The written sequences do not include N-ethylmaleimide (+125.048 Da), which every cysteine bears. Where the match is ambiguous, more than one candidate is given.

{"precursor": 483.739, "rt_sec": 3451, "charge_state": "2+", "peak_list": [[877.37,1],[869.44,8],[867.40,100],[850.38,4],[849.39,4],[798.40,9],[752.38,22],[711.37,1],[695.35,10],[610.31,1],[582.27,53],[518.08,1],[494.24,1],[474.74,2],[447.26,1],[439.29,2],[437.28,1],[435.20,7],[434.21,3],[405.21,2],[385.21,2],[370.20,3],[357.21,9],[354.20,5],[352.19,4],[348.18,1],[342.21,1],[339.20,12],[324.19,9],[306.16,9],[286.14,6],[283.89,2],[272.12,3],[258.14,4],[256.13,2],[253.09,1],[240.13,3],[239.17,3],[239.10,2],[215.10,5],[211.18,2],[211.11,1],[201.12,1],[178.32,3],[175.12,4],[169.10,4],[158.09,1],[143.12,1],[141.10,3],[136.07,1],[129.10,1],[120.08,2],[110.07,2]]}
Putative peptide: VN[Deamidated]GIFEMR
Confidence: 99%
Alternatives: n/a
PTMs: deamidation on N2
Chemical formula: C42H67N11O13S
Explained intensity: 70%
Bonds covered: 7 of 7
Measured neutral mass: 965.463 Da
Order not fixed by the main ion series: none
Annotation:
867.40,y7
582.27,y4
752.38,y6
695.35,y5
306.16,y2
357.21,a4
435.20,y3
286.14,internal N[Deamidated]GI
215.10,b2
849.39,y7-H2O
175.12,y1
850.38,y7-NH3
272.12,b3
434.21,y7^2
120.08,immonium F
385.21,b4
348.18,y5^2
158.09,y1-NH3

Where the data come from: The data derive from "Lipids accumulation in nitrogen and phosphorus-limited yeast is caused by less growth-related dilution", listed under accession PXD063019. The study covers Yarrowia lipolytica and Rhodotorula toruloides. Sample conditions: strain: IFO0880; material: cells; method: label-free data-dependent acquisition, Orbitrap Fusion Lumos. Proteolysis: trypsin. Ion dissociation was performed by HCD.